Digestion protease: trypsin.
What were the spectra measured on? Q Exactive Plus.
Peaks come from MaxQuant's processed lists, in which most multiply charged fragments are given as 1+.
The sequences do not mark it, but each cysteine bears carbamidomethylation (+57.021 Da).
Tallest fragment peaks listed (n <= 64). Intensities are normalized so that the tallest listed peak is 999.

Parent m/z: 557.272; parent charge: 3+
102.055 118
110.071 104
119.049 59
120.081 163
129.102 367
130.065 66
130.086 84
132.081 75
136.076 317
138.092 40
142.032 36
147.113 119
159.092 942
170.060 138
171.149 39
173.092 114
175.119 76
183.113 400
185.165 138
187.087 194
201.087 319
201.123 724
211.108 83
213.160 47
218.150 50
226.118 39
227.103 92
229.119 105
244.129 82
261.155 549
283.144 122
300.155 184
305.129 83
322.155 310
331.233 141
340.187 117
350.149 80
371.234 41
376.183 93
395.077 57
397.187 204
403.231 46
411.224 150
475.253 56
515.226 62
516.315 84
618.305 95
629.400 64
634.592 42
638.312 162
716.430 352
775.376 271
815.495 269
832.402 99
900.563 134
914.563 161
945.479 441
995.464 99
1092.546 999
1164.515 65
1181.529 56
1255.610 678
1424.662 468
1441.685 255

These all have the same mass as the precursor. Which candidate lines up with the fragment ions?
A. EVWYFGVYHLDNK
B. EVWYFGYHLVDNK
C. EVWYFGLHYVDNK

Answer: C
Count of matched b and y ions: 9 for A, 9 for B and 11 for C.

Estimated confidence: 99%
Labelled peaks:
- 147.113: y1 +K
- 261.155: y2 +N
- 376.183: y3 +D
- 475.253: y4 +V
- 638.312: y5 +Y
- 775.376: y6 +H
- 945.479: y8 +GL
- 1092.546: y9 +F
- 1255.610: y10 +Y
- 1441.685: y11 +W
- 229.119: b2 +EV
- 129.102: y1-H2O
- 130.086: y1-NH3
- 244.129: y2-NH3
- 1424.662: y11-NH3
- 211.108: b2-H2O
- 397.187: b3-H2O
- 102.055: a1
- 201.123: a2
- 322.155: int(WY-CO)
- 350.149: int(WY)
- 515.226: int(HYVD)
- 110.071: imm H
- 120.081: imm F
- 136.076: imm Y
- 159.092: imm W